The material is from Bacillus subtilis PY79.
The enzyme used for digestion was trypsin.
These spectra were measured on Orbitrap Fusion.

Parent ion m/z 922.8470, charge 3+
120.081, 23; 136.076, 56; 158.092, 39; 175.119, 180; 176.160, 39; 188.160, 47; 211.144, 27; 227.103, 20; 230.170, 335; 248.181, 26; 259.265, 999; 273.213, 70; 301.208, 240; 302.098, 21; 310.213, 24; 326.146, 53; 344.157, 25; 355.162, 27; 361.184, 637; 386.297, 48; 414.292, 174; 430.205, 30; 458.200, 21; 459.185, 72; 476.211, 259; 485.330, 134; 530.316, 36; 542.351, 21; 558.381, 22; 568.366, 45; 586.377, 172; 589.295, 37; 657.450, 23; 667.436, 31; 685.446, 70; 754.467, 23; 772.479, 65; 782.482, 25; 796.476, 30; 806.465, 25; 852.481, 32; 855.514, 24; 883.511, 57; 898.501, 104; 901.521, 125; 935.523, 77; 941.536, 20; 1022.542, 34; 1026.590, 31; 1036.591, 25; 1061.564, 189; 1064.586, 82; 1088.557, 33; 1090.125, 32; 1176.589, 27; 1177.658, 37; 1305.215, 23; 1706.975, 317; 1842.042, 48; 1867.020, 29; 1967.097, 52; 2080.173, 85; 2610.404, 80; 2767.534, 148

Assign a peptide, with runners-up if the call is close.
[TMT6plex]-ALATVSEYLGK[TMT6plex]DYPLVINGER (confidence 0.90)

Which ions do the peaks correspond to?
361.184 (y3), 230.170 (tag ion), 1706.975 (b12), 301.208 (b1), 175.119 (y1), 414.292 (b2), 586.377 (b4), 485.330 (b3), 901.521 (b7), 2080.173 (b15), 1064.586 (b8), 935.523 (b13^2+), 685.446 (b5), 273.213 (a1), 772.479 (b6), 883.511 (b7-18), 136.076 (imm Y), 1967.097 (b14), 386.297 (a2), 568.366 (b4-18), 158.092 (y1-17), 1177.658 (b9), 530.316 (GK[TMT6plex]D internal), 1090.125 (b16^2+), 667.436 (b5-18), 796.476 (b11^2+), 211.144 (PL internal), 344.157 (y3-17), 1036.591 (a8), 310.213 (PLV internal), 754.467 (b6-18), 657.450 (a5), 558.381 (a4), 458.200 (y4-17)

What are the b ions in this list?
b1, b2, b3, b4, b5, b6, b7, b8, b9, b11, b12, b13, b14, b15 and b16.

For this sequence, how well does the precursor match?
The theoretical m/z is 922.8529, which gives an error of -6.4 ppm.

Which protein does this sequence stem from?
1-pyrroline-5-carboxylate dehydrogenase 2 (putC, P94391), residues 25 to 45.